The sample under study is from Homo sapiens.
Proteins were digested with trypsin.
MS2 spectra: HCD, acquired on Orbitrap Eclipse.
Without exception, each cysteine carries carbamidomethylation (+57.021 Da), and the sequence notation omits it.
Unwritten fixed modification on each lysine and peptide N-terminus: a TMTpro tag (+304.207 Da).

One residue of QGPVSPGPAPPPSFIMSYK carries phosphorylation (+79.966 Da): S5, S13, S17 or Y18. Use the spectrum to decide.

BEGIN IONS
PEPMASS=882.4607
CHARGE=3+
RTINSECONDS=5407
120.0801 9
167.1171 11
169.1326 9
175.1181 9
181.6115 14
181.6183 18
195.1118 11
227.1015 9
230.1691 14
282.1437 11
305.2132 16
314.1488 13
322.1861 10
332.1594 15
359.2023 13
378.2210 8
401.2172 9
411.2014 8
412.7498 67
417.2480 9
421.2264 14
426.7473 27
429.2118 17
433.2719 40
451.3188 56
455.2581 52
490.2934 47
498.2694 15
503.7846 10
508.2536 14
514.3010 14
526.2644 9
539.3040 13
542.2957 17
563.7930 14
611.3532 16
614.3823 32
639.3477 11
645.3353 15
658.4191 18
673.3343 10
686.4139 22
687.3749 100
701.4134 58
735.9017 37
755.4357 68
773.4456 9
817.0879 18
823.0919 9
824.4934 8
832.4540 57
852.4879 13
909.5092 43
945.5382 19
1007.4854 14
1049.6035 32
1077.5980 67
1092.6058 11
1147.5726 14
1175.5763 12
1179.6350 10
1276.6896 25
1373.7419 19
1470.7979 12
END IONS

It sits on S5: QGPVS(ph)PGPAPPPSFIMSYK. A fit to y(9)^2 at 687.3749, y(10)^2 at 735.9017 and y(8) at 1276.6896 is obtained with S5 and not with S13. Putting the modification on S5 matches y(9)^2 at 687.3749, y(3) at 701.4134 and y(4) at 832.4540; putting it on S17 does not. S5 accounts for y(9)^2 at 687.3749, y(3) at 701.4134 and y(4) at 832.4540, which Y18 cannot do.

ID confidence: high, 99%
Annotated peaks: y(9)^2 687.3749 | b(5)-98 755.4357 | b(9)-98 1077.5980 | y(3) 701.4134 | y(4) 832.4540 | y(1) 451.3188 | b(2) 490.2934 | b(7)-98 909.5092 | b(1) 433.2719 | y(10)^2 735.9017 | y(2) 614.3823 | y(8) 1276.6896 | b(4) 686.4139 | y(9) 1373.7419 | y(5) 945.5382 | a(4) 658.4191 | internal PPSF 429.2118 | internal PPSFI 542.2957 | intact tag 305.2132 | internal PSF 332.1594 | a(9) 1147.5726 | b(7) 1007.4854 | b(6)-98 852.4879 | internal PSF-18 314.1488 | b(9) 1175.5763 | y(10) 1470.7979 | y(6) 1092.6058 | internal PPS 282.1437 | internal PP-28 167.1171 | internal PP 195.1118 | internal PPPSFI 639.3477 | internal PPSFIM 673.3343 | y(7) 1179.6350 | internal PPPSF 526.2644 | imm(F) 120.0801